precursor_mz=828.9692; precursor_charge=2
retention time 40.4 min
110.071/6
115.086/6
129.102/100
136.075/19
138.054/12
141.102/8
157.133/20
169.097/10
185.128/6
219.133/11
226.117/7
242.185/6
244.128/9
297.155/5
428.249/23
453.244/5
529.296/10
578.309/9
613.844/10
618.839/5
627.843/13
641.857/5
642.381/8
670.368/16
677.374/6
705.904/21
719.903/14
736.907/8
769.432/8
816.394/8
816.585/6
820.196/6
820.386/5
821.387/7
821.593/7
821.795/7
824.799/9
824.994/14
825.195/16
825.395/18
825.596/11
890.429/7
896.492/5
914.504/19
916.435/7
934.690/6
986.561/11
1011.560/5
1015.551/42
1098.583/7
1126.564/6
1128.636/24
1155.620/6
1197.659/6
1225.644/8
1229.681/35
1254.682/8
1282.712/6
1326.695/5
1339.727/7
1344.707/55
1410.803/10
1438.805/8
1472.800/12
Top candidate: ALKDTLTSRPAQGVVT 0.99
PTMs: none
Calculated mass: 1655.9206 Da
Backbone bonds with an ion: 11 of 15
Measured neutral mass: 1655.924 Da
Order not shown by the fragments: A1-L2, S8-R9, P10-Q12
Annotated peaks:
110.071/6 n/a
115.086/6 n/a
129.102/100 n/a
136.075/19 n/a
138.054/12 n/a
141.102/8 int(PA-CO)
157.133/20 a2
169.097/10 int(PA)
185.128/6 b2
219.133/11 y2
226.117/7 n/a
242.185/6 int(LK)
244.128/9 int(KD)
297.155/5 int(PAQ)
428.249/23 b4
453.244/5 int(PAQGV)
529.296/10 b5
578.309/9 n/a
613.844/10 n/a
618.839/5 n/a
627.843/13 n/a
641.857/5 b12++
642.381/8 b6
670.368/16 b13++
677.374/6 n/a
705.904/21 n/a
719.903/14 b14++
736.907/8 y14++
769.432/8 b15++
816.394/8 n/a
816.585/6 n/a
820.196/6 n/a
820.386/5 n/a
821.387/7 n/a
821.593/7 n/a
821.795/7 n/a
824.799/9 n/a
824.994/14 n/a
825.195/16 n/a
825.395/18 n/a
825.596/11 n/a
890.429/7 n/a
896.492/5 y9-H2O
914.504/19 y9
916.435/7 n/a
934.690/6 n/a
986.561/11 b9
1011.560/5 n/a
1015.551/42 y10
1098.583/7 n/a
1126.564/6 n/a
1128.636/24 y11
1155.620/6 n/a
1197.659/6 n/a
1225.644/8 n/a
1229.681/35 y12
1254.682/8 n/a
1282.712/6 b12
1326.695/5 y13-H2O
1339.727/7 b13
1344.707/55 y13
1410.803/10 a14
1438.805/8 b14
1472.800/12 y14

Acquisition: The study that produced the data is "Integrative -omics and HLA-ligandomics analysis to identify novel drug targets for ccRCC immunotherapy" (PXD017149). The sample was obtained from Homo sapiens. Sample conditions: material: tumor tissue; clinical group: clear cell renal cell carcinoma; extract: HLA class II peptides (Tü39 and L243 immunoprecipitation). Take into account that no protease digestion was applied to these peptides. Fragmentation: HCD; instrument: LTQ Orbitrap.